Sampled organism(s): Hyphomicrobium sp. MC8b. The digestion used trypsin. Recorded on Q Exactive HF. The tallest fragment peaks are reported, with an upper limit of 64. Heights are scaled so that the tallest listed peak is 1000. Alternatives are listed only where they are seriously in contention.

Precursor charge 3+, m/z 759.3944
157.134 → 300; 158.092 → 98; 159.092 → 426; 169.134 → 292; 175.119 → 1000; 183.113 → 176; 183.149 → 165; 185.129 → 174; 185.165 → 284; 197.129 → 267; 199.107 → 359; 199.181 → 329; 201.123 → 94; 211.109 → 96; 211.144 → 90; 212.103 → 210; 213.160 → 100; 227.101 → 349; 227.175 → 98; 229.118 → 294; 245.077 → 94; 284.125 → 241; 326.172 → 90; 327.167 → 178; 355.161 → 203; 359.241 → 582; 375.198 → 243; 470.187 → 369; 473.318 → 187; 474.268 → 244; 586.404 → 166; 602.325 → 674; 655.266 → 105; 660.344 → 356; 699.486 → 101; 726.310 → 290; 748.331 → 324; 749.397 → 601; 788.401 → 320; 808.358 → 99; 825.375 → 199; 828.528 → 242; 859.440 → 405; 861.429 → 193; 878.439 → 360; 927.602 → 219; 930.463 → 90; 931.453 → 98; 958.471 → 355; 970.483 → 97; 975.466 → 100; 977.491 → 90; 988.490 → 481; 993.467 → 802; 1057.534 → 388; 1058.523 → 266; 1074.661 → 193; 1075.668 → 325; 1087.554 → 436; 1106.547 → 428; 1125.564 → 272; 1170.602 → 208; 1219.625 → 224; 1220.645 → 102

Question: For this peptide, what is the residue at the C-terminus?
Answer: R, arginine.

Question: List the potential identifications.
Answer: SKGNVM[+15.9949]DPLVLIDEFGADALR
Certainty: secure

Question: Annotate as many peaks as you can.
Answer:
157.134 int. AL-CO
158.092 y1-NH3
175.119 y1
183.149 int. PL-CO
185.129 int. AL
185.165 int. LV-CO
199.107 b2-NH3
199.181 int. LI-CO
201.123 int. ID-CO
211.144 int. PL
213.160 int. LV
227.175 int. LI
229.118 int. ID
245.077 int. DE
326.172 int. DPL
359.241 y3
375.198 y7^2
474.268 y4
602.325 y6
748.331 b7
749.397 y7
878.439 y8
958.471 b9
975.466 y9-H2O
993.467 y9
1057.534 b10
1106.547 y10
1219.625 y11

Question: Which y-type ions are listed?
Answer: y1, y3, y4, y6, y7, y8, y9, y10 and y11.

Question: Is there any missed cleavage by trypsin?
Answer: Number missed: 1, directly after K2.

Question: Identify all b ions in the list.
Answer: b7, b9 and b10.